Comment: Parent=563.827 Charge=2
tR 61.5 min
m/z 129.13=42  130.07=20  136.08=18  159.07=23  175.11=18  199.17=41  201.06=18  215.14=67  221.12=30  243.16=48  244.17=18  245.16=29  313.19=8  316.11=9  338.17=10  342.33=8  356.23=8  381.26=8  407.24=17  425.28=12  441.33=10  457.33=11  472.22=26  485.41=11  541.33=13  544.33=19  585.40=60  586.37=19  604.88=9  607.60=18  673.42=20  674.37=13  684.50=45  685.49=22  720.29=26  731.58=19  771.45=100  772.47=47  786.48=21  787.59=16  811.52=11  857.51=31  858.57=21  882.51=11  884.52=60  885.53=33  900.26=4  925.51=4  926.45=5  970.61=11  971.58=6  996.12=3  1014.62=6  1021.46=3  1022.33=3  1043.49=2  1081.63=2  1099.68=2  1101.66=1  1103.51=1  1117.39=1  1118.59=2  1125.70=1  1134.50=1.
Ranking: {"ELLSVLRAPE": 0.99}
Calculated monoisotopic mass: 1125.6394 Da | Intensity explained: 51% | Bonds covered: 7 of 9 | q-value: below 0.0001 | Source protein: Polyamine-modulated factor 1 (Pmf1, Q9CPV5) | Order not shown by the fragments: E1-L2, P9-E10
Peak assignments: 771.45 [y_7+] | 215.14 [a_2+] | 585.40 [y_5+] | 884.52 [y_8+] | 243.16 [b_2+] | 772.47 [y_7+ isotope] | 684.50 [y_6+] | 885.53 [y_8+ isotope] | 245.16 [y_2+] | 472.22 [y_4+] | 685.49 [y_6+ isotope] | 586.37 [y_5+ isotope] | 425.28 [b_4-H2O+] | 811.52 [b_7+] | 882.51 [b_8+] | 338.17 [b_3-H2O+] | 316.11 [y_3+] | 356.23 [b_3+]

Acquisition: The specimen is from Mus musculus. Sample conditions: strain: TX1072 female embryonic stem cell line or derived clone; material: embryonic stem cell nuclear extract; extract: anti-FLAG immunoprecipitation, on-bead digest. Protein digestion was performed with trypsin. The peptide ions were fragmented by HCD; the mass spectrometer was Orbitrap Fusion. Low-resolution MS/MS; allow 0.5 m/z on fragment masses.